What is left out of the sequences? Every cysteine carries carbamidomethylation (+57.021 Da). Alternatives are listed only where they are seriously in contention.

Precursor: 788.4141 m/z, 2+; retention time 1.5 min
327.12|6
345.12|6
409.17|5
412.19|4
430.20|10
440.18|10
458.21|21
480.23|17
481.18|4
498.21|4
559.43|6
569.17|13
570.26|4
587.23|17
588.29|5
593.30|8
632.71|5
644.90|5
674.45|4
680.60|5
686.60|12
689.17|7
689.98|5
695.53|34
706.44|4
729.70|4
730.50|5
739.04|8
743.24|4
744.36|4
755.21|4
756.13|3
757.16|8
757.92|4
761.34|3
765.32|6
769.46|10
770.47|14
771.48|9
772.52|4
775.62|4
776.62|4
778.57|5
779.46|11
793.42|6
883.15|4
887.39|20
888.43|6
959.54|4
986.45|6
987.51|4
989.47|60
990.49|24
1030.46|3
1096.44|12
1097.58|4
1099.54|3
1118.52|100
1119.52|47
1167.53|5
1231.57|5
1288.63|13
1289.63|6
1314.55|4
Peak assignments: none
Matches: none found

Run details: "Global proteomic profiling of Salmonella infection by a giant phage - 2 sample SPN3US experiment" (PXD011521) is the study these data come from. Cells pelleted and boiled in SDS buffer; SDS-PAGE with six gel slices per lane; TCEP reduction, iodoacetamide alkylation, trypsin digestion; label-free HPLC-ESI-MS/MS on an LTQ Orbitrap Velos Pro. Digestion enzyme: trypsin. The measurements were made on LTQ Orbitrap Velos. Fragment tolerance: 0.5 m/z.